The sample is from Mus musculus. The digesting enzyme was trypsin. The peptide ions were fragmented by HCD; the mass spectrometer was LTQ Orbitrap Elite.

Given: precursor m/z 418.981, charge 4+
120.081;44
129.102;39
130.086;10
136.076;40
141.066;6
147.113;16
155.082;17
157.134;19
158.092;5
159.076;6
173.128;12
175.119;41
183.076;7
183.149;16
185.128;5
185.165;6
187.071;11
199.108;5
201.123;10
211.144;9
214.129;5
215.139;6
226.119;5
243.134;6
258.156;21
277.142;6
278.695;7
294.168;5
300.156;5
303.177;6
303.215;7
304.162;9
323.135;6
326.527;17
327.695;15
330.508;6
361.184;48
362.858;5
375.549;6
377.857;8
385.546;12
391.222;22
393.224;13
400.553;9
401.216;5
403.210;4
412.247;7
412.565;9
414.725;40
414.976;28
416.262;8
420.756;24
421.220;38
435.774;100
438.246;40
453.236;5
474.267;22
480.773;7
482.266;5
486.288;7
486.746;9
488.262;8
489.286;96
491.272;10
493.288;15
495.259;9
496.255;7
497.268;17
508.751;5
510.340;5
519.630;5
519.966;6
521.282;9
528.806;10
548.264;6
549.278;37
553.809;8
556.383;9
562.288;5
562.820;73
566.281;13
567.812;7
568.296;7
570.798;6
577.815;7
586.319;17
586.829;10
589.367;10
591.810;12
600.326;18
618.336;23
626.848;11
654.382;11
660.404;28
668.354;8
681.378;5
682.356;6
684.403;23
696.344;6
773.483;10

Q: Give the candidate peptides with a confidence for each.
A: RTYQFHRPLLGER (secure)

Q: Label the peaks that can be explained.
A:
175.119: y1
304.162: y2
361.184: y3
474.267: y4
684.403: y6
420.756: y7^2+
489.286: y8^2+
326.527: y8^3+
562.820: y9^2+
375.549: y9^3+
626.848: y10^2+
258.156: b2
421.220: b3
549.278: b4
696.344: b5
495.259: b7^2+
330.508: b7^3+
362.858: b8^3+
600.326: b9^2+
400.553: b9^3+
438.246: b10^3+
158.092: y1-NH3
412.247: y7-NH3^2+
480.773: y8-NH3^2+
553.809: y9-H2O^2+
618.336: y10-NH3^2+
403.210: b3-H2O
486.746: b7-NH3^2+
591.810: b9-NH3^2+
393.224: a3
521.282: a4
668.354: a5
414.725: precursor-NH3^4+
159.076: internal GE-CO
183.149: internal PL-CO
187.071: internal GE
211.144: internal PL
294.168: internal HR
300.156: internal LGE
391.222: internal HRP
120.081: immonium F
136.076: immonium Y
414.976: precursor-NH3^4+ 13C